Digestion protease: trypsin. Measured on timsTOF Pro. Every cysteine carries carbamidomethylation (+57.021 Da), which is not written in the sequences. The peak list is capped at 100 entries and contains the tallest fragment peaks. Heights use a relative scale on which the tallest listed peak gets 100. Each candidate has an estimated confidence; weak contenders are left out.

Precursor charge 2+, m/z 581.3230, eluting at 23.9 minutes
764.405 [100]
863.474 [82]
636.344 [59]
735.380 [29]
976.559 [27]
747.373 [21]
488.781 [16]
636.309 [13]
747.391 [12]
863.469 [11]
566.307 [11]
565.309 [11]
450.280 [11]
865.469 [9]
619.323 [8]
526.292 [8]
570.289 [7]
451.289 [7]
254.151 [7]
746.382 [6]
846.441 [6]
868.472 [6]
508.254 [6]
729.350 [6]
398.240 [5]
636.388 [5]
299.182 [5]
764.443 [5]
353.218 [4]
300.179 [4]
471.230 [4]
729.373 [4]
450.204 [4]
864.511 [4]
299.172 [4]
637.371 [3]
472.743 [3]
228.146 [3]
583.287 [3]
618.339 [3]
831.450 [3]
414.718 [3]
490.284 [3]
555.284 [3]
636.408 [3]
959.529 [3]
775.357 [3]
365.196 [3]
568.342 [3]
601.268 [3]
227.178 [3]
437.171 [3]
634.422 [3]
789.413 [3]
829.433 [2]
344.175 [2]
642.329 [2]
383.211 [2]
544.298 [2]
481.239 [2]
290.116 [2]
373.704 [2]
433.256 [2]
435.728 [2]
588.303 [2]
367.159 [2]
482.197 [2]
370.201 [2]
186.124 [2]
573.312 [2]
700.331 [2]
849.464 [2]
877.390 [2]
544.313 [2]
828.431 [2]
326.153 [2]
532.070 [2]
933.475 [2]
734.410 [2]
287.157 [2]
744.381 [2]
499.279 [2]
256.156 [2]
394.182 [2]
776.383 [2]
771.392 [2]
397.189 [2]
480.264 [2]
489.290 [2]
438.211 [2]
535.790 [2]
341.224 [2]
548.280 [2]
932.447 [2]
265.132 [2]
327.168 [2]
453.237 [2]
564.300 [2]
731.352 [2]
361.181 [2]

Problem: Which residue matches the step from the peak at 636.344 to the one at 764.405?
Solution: The distance between the peaks is 128.061, which fits the residue mass of glutamine (Q), 128.059.

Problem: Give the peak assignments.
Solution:
m/z 450.280: y3
m/z 565.309: y4
m/z 636.344: y5
m/z 764.405: y6
m/z 863.474: y7
m/z 976.559: y8
m/z 488.781: y8 2+
m/z 299.172: b3
m/z 398.240: b4
m/z 526.292: b5
m/z 868.472: b8
m/z 433.256: y3-NH3
m/z 548.280: y4-NH3
m/z 618.339: y5-H2O
m/z 619.323: y5-NH3
m/z 747.373: y6-NH3
m/z 373.704: y6-H2O 2+
m/z 846.441: y7-NH3
m/z 959.529: y8-NH3
m/z 480.264: y8-NH3 2+
m/z 544.298: y9-NH3 2+
m/z 471.230: internal QADR

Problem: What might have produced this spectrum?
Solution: GQIVQADRFK
Est. probability: 0.99
Lower-ranked matches: nothing close

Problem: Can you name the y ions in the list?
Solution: y3, y4, y5, y6, y7 and y8.

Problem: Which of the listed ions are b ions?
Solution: b3, b4, b5 and b8.